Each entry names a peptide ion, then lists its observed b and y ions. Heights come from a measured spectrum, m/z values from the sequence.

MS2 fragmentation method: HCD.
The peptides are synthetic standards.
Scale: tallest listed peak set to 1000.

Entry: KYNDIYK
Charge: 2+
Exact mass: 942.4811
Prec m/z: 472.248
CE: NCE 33
147.113 | 1000 "y1"
292.166 | 147 "b2"
310.176 | 794 "y2"
406.208 | 88 "b3"
423.260 | 265 "y3"
521.235 | 265 "b4"
538.287 | 88 "y4"
634.320 | 323 "b5"
652.330 | 471 "y5"
797.383 | 88 "b6"
815.393 | 971 "y6"

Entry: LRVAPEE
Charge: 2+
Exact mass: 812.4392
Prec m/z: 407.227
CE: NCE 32
148.060 | 430 "y1"
220.653 | 50 "b4²⁺"
269.179 | 110 "b5²⁺"
270.192 | 120 "b2"
369.261 | 100 "b3"
374.156 | 70 "y3"
440.298 | 1000 "b4"
537.351 | 30 "b5"
666.393 | 360 "b6"

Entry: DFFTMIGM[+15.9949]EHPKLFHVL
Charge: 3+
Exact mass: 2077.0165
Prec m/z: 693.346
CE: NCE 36
132.102 | 180 "y1"
231.170 | 190 "y2"
263.103 | 1000 "b2"
368.229 | 270 "y3"
410.171 | 200 "b3"
427.268 | 30 "y7²⁺"
495.798 | 50 "y8²⁺"
511.219 | 160 "b4"
515.298 | 80 "y4"
560.319 | 30 "y9²⁺"
628.382 | 40 "y5"
633.837 | 40 "y10²⁺"
642.259 | 20 "b5"
662.348 | 320 "y11²⁺"
718.890 | 350 "y12²⁺"
784.410 | 250 "y13²⁺"
834.934 | 250 "y14²⁺"
853.529 | 230 "y7"
908.468 | 110 "y15²⁺"
990.588 | 40 "y8"
1323.688 | 20 "y11"

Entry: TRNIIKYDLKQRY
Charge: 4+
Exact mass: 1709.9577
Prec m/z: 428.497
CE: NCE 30
258.156 | 40 "b2"
297.672 | 210 "y4²⁺"
338.182 | 90 "y2"
354.214 | 990 "y5²⁺"
372.199 | 340 "b3"
411.727 | 80 "y6²⁺"
445.266 | 100 "b7²⁺"
466.241 | 950 "y3"
485.283 | 670 "b4"
493.259 | 230 "y7²⁺"
502.780 | 1000 "b8²⁺"
537.311 | 20 "y12³⁺"
557.306 | 520 "y8²⁺"
559.322 | 50 "b9²⁺"
594.336 | 330 "y4"
598.367 | 560 "b5"
613.848 | 90 "y9²⁺"
707.420 | 60 "y5"
726.462 | 100 "b6"
822.447 | 110 "y6"
985.510 | 110 "y7"

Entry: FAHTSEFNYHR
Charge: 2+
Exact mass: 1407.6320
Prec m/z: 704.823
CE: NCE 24
175.119 | 80 "y1"
312.178 | 60 "y2"
356.172 | 300 "b3"
457.219 | 110 "b4"
475.241 | 20 "y3"
527.241 | 20 "y8²⁺"
544.251 | 30 "b5"
589.284 | 30 "y4"
595.771 | 1000 "y9²⁺"
631.289 | 130 "y10²⁺"
673.294 | 40 "b6"
736.353 | 110 "y5"
865.395 | 70 "y6"
952.427 | 310 "y7"
1053.475 | 360 "y8"
1097.469 | 20 "b9"
1190.534 | 30 "y9"
1234.528 | 30 "b10"

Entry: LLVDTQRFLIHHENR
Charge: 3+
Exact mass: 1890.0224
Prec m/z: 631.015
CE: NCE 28
175.119 | 62 "y1"
227.175 | 281 "b2"
278.135 | 62 "y4²⁺"
289.162 | 62 "y2"
346.665 | 125 "y5²⁺"
418.204 | 31 "y3"
555.263 | 156 "y4"
668.890 | 31 "b11²⁺"
692.322 | 94 "y5"
725.887 | 156 "y11²⁺"
783.400 | 344 "y12²⁺"
801.941 | 31 "b13²⁺"
805.406 | 62 "y6"
832.934 | 1000 "y13²⁺"
889.476 | 188 "y14²⁺"
1086.631 | 31 "b9"
1199.715 | 62 "b10"

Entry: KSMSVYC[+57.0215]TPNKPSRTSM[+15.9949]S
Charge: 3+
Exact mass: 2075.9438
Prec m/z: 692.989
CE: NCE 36
106.050 | 48 "y1"
216.134 | 191 "b2"
253.085 | 48 "y2"
347.175 | 71 "b3"
391.179 | 71 "y7²⁺"
434.207 | 71 "b4"
455.227 | 71 "y8²⁺"
512.248 | 48 "y9²⁺"
533.275 | 214 "b5"
560.774 | 191 "y10²⁺"
597.266 | 24 "y5"
611.298 | 95 "y11²⁺"
684.298 | 71 "y6"
691.314 | 71 "y12²⁺"
696.339 | 167 "b6"
740.850 | 167 "b13²⁺"
772.845 | 191 "y13²⁺"
781.351 | 1000 "y7"
822.379 | 119 "y14²⁺"
856.369 | 71 "b7"
865.895 | 191 "y15²⁺"
909.446 | 95 "y8"
931.416 | 143 "y16²⁺"
957.417 | 95 "b8"
974.932 | 262 "y17²⁺"
1023.489 | 48 "y9"
1120.542 | 310 "y10"
1221.589 | 71 "y11"
1381.620 | 24 "y12"

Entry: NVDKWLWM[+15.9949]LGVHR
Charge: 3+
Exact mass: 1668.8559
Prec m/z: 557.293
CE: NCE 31
156.593 | 23 "y2²⁺"
175.119 | 379 "y1"
206.127 | 23 "y3²⁺"
214.119 | 299 "b2"
234.638 | 57 "y4²⁺"
291.180 | 80 "y5²⁺"
312.178 | 207 "y2"
329.146 | 34 "b3"
364.697 | 138 "y6²⁺"
411.246 | 195 "y3"
457.737 | 218 "y7²⁺"
468.268 | 1000 "y4"
471.745 | 34 "b7²⁺"
514.279 | 103 "y8²⁺"
545.263 | 80 "b8²⁺"
581.352 | 862 "y5"
607.319 | 299 "y9²⁺"
643.320 | 126 "b5"
671.366 | 230 "y10²⁺"
728.387 | 483 "y6"
728.880 | 942 "y11²⁺"
748.379 | 23 "b12²⁺"
756.404 | 241 "b6"
778.414 | 115 "y12²⁺"
914.466 | 310 "y7"
942.483 | 80 "b7"
1027.551 | 172 "y8"
1089.519 | 46 "b8"
1213.630 | 69 "y9"

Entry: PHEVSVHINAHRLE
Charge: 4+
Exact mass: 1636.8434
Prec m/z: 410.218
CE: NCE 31
148.060 | 240 "y1"
235.119 | 740 "b2"
261.145 | 70 "y2"
275.635 | 40 "b5²⁺"
277.656 | 160 "y4²⁺"
313.174 | 90 "y5²⁺"
330.514 | 470 "y8³⁺"
364.162 | 220 "b3"
370.196 | 150 "y6²⁺"
392.548 | 70 "y10³⁺"
393.698 | 160 "b7²⁺"
417.246 | 410 "y3"
425.570 | 70 "y11³⁺"
426.738 | 320 "y7²⁺"
450.240 | 50 "b8²⁺"
459.909 | 50 "b12³⁺"
463.230 | 150 "b4"
495.267 | 1000 "y8²⁺"
507.262 | 140 "b9²⁺"
514.271 | 850 "y13³⁺"
542.780 | 40 "b10²⁺"
544.802 | 190 "y9²⁺"
550.262 | 220 "b5"
554.305 | 430 "y4"
588.318 | 360 "y10²⁺"
625.342 | 330 "y5"
637.852 | 210 "y11²⁺"
649.330 | 50 "b6"
739.385 | 920 "y6"
852.469 | 390 "y7"
989.528 | 40 "y8"

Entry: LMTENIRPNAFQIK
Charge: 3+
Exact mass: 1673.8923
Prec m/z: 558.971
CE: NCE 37
147.113 | 1000 "y1"
245.132 | 300 "b2"
260.197 | 610 "y2"
268.166 | 30 "y4²⁺"
346.180 | 40 "b3"
388.255 | 100 "y3"
478.255 | 30 "b8²⁺"
543.825 | 110 "y9²⁺"
600.846 | 260 "y10²⁺"
665.367 | 230 "y11²⁺"
708.359 | 40 "b12²⁺"
715.891 | 650 "y12²⁺"
720.404 | 30 "y6"
781.411 | 210 "y13²⁺"
817.457 | 230 "y7"
973.558 | 80 "y8"
1200.685 | 50 "y10"
1329.727 | 30 "y11"
1415.710 | 40 "b12"

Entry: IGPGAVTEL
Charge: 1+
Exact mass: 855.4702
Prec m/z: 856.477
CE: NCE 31
268.166 | 70 "b3"
325.187 | 880 "b4"
362.192 | 110 "y3"
396.224 | 820 "b5"
461.261 | 110 "y4"
495.293 | 1000 "b6"
596.340 | 170 "b7"
686.372 | 970 "y7"
725.383 | 330 "b8"
743.393 | 420 "y8"